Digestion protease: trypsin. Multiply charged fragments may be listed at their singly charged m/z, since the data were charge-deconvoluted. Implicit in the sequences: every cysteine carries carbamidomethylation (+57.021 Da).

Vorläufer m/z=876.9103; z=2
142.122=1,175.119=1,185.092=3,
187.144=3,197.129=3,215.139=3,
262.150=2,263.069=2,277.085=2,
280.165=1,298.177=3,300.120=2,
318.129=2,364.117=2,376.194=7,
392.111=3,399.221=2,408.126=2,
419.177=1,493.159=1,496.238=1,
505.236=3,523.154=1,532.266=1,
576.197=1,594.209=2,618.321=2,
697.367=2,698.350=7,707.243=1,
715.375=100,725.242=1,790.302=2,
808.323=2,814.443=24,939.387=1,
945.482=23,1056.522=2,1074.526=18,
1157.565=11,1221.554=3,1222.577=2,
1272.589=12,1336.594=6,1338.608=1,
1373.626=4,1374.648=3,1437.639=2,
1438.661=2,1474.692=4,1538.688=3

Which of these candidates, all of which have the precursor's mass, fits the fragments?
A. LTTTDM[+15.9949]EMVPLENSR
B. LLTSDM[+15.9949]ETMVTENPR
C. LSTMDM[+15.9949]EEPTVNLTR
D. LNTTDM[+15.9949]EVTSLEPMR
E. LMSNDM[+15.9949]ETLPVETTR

Answer: A (LTTTDM[+15.9949]EMVPLENSR). Looking at matched b and y ions, we get 16 for A, 2 for B, 1 for C, 2 for D and 1 for E.

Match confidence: confident
What each peak is:
175.119: y1
187.144: a2
197.129: b2-H2O
215.139: b2
262.150: y2
263.069: DM[+15.9949] internal
277.085: M[+15.9949]E internal
298.177: b3-H2O
300.120: TTD-H2O internal
318.129: TTD internal
364.117: TDM[+15.9949] internal
376.194: y3
392.111: DM[+15.9949]E internal
399.221: b4-H2O
408.126: M[+15.9949]EM internal
419.177: TTTD internal
493.159: TDM[+15.9949]E internal
505.236: y4
523.154: DM[+15.9949]EM internal
532.266: b5
618.321: y5
697.367: y6-H2O
698.350: y6-NH3
715.375: y6
814.443: y7
939.387: b8
945.482: y8
1056.522: y9-H2O
1074.526: y9
1157.565: y10-CH4SO
1221.554: y10
1272.589: y11-CH4SO
1336.594: y11
1437.639: y12
1474.692: y13-CH4SO
1538.688: y13